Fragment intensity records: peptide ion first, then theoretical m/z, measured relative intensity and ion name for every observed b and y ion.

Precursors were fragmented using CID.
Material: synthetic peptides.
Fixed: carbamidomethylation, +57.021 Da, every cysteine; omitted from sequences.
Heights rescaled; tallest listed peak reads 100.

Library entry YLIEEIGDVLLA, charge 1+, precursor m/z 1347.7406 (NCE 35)
648.324/3 <b5>; 761.408/5 <b6>; 818.429/1 <b7>; 829.467/1 <y8>; 933.456/11 <b8>; 1032.525/67 <b9>; 1145.609/98 <b10>; 1258.693/100 <b11>

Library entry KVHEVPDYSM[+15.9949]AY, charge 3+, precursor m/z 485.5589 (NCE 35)
182.081/9 <y1>; 253.118/3 <y2>; 593.341/3 <b5>; 601.779/18 <b10 2+>; 637.298/100 <b11 2+>

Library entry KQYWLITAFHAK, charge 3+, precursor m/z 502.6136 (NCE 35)
218.150/3 <y2>; 287.161/4 <y5 2+>; 303.655/2 <b4 2+>; 337.685/34 <y6 2+>; 355.209/5 <y3>; 360.197/6 <b5 2+>; 394.227/20 <y7 2+>; 416.739/7 <b6 2+>; 420.224/2 <b3>; 450.769/3 <y8 2+>;
467.263/19 <b7 2+>; 543.808/2 <y9 2+>; 573.314/31 <y5>; 576.316/2 <b9 2+>; 606.303/15 <b4>; 625.340/5 <y10 2+>; 644.846/7 <b10 2+>; 674.362/100 <y6>; 680.364/22 <b11 2+>; 689.369/18 <y11 2+>;
719.388/67 <b5>; 787.446/16 <y7>; 832.472/17 <b6>; 900.530/2 <y8>; 933.519/1 <b7>

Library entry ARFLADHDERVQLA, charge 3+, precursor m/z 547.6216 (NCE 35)
203.139/3 <y2>; 228.146/1 <b2>; 406.214/25 <b7 2+>; 415.722/1 <y7 2+>; 430.266/6 <y4>; 463.728/27 <b8 2+>; 484.251/35 <y8 2+>; 488.298/3 <b4>; 528.249/4 <b9 2+>; 541.765/27 <y9 2+>;
559.335/4 <b5>; 577.283/4 <y10 2+>; 586.367/4 <y5>; 606.299/10 <b10 2+>; 655.834/13 <b11 2+>; 674.362/32 <b6>; 707.360/8 <y12 2+>; 715.410/15 <y6>; 719.863/100 <b12 2+>; 776.405/23 <b13 2+>;
785.410/4 <y13 2+>; 830.437/25 <y7>; 926.448/4 <b8>

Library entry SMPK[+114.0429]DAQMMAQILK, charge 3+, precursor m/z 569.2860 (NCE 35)
219.080/4 <b2>; 417.732/2 <y7 2+>; 436.700/1 <b7 2+>; 501.340/1 <y4>; 502.220/3 <b8 2+>; 558.270/1 <b4>; 703.417/4 <y6>; 723.831/1 <b12 2+>; 744.334/100 <b6>; 780.373/2 <b13 2+>;
834.458/3 <y7>

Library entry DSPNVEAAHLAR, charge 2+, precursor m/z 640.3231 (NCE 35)
246.156/3 <y2>; 359.240/5 <y3>; 414.162/2 <b4>; 433.746/1 <y8 2+>; 490.767/3 <y9 2+>; 496.299/15 <y4>; 513.230/7 <b5>; 539.294/100 <y10 2+>; 567.336/12 <y5>; 582.810/37 <y11 2+>;
713.310/2 <b7>; 767.416/35 <y7>; 784.347/2 <b8>; 866.484/8 <y8>; 921.406/2 <b9>; 980.527/3 <y9>; 1034.490/2 <b10>; 1077.580/2 <y10>; 1105.527/2 <b11>

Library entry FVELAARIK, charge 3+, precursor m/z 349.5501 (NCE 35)
147.113/3 <y1>; 247.144/12 <b2>; 260.197/1 <y2>; 279.690/2 <y5 2+>; 336.232/7 <y6 2+>; 394.227/1 <b7 2+>; 400.753/100 <y7 2+>; 416.298/1 <y3>; 450.287/23 <y8 2+>; 450.769/12 <b8 2+>;
487.335/2 <y4>; 558.372/4 <y5>